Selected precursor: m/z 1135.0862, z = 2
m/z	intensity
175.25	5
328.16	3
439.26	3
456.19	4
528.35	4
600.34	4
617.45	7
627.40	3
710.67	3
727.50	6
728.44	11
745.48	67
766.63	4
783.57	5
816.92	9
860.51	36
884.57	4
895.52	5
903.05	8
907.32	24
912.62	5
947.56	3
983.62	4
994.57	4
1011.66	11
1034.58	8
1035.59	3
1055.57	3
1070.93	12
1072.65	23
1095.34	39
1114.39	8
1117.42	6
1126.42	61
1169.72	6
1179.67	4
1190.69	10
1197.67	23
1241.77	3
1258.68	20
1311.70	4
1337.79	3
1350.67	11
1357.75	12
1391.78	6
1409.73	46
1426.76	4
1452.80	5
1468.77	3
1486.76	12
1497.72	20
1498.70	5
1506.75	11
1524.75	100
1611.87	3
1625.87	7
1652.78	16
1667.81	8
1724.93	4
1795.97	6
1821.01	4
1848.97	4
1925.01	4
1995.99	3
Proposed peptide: EVVEAVREVWPDDQPVFVR
Probability correct: 99%
Mods: none
Chemical formula: C103H157N27O31
Theoretical neutral mass: 2268.1539 Da
Intensity explained: 78%
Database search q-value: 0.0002
Stretches of unproven order: P11-D12, P15-V16
Fragment matches:
175.25	5	y1
328.16	3	b3
439.26	3	b4-H2O
456.19	4	none
528.35	4	b5
600.34	4	y5-NH3
617.45	7	y5
627.40	3	b6
710.67	3	none
727.50	6	y6-H2O
728.44	11	y6-NH3
745.48	67	y6
766.63	4	none
783.57	5	b7
816.92	9	none
860.51	36	y7
884.57	4	a8
895.52	5	b8-NH3
903.05	8	none
907.32	24	y15^2
912.62	5	b8
947.56	3	none
983.62	4	a9
994.57	4	b9-NH3
1011.66	11	b9
1034.58	8	none
1035.59	3	none
1055.57	3	y9-NH3
1070.93	12	y18^2
1072.65	23	y9
1095.34	39	none
1114.39	8	none
1117.42	6	none
1126.42	61	precursor-H2O^2
1169.72	6	a10
1179.67	4	b10-H2O
1190.69	10	none
1197.67	23	b10
1241.77	3	y10-NH3
1258.68	20	y10
1311.70	4	none
1337.79	3	none
1350.67	11	none
1357.75	12	y11
1391.78	6	b12-H2O
1409.73	46	b12
1426.76	4	none
1452.80	5	none
1468.77	3	y12-H2O
1486.76	12	y12
1497.72	20	none
1498.70	5	none
1506.75	11	b13-H2O
1524.75	100	b13
1611.87	3	none
1625.87	7	y13-NH3
1652.78	16	b14
1667.81	8	none
1724.93	4	y14-NH3
1795.97	6	y15-NH3
1821.01	4	a16
1848.97	4	b16
1925.01	4	y16-NH3
1995.99	3	b17

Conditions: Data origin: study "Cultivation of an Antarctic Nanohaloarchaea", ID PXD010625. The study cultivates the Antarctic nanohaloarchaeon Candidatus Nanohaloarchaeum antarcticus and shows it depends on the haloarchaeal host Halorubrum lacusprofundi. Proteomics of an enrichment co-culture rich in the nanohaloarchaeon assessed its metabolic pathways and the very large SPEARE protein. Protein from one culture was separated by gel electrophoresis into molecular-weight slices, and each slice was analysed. Conditions of this sample: run type: fraction series; organism: Candidatus Nanohaloarchaeum antarcticus with Halorubrum lacusprofundi (enrichment co-culture); material: cells (whole cell protein extract); extract: SDS-PAGE gel slice, in-gel trypsin digest; fraction: gel slice below 52 kDa. Enzymatic digestion was performed using trypsin. Note that the instrument was Orbitrap Fusion Lumos. Low-resolution MS/MS; allow 0.5 m/z on fragment masses.